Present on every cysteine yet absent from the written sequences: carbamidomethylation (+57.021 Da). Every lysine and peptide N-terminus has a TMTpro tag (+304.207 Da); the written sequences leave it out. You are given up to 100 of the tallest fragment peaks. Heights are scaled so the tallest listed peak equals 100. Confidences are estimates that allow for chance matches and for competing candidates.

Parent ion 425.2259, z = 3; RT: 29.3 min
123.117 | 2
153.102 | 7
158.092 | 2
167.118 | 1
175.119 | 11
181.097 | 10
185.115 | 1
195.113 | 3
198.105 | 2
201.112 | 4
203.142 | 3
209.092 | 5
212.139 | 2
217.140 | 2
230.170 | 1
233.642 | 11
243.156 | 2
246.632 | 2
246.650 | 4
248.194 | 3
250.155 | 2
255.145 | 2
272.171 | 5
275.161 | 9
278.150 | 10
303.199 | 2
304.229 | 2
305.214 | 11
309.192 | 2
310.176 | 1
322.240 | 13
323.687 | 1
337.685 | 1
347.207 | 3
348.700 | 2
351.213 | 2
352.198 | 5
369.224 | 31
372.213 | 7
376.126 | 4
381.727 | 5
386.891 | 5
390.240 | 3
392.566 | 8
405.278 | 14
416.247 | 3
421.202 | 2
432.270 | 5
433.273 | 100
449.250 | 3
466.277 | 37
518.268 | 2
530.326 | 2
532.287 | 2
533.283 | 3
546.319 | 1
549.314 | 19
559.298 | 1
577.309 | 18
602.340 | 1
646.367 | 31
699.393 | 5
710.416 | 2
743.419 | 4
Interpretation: QPPT(+79.97)PPPR - 99%
PTMs: phosphorylation on T4
Precursor mass error: +0.5 ppm
Share of listed intensity explained: 70%
Bond coverage: 6 of 7
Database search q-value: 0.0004
Source protein: Rho guanine nucleotide exchange factor 17 (ARHGEF17, Q96PE2)
Taxon: Homo sapiens
Precursor neutral mass: 1272.656 Da
Stretches of unproven order: P3-T4
Fragment assignments: 433.273 is b1, 466.277 is y4, 646.367 is y6-H3PO4, 369.224 is y3, 549.314 is y5-H3PO4, 405.278 is a1, 305.214 is cleaved tag, 175.119 is y1, 233.642 is y4^2+, 275.161 is y5-H3PO4^2+, 392.566 is prec-H3PO4^3+, 372.213 is y7-H3PO4^2+, 272.171 is y2, 352.198 is y3-NH3, 376.126 is int PPT(+79.97), 743.419 is y7-H3PO4, 195.113 is int PP, 449.250 is y4-NH3, 351.213 is y3-H2O, 255.145 is y2-NH3, 710.416 is b4-H3PO4, 421.202 is y7^2+, 530.326 is b2, 158.092 is y1-NH3, 323.687 is y6-H3PO4^2+, 185.115 is y3^2+, 167.118 is int PP-CO

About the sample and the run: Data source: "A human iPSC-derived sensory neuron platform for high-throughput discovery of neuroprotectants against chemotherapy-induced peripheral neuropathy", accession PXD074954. The sample was sourced from Homo sapiens. The protease here was trypsin. Instrument and fragmentation method: Orbitrap Ascend, HCD.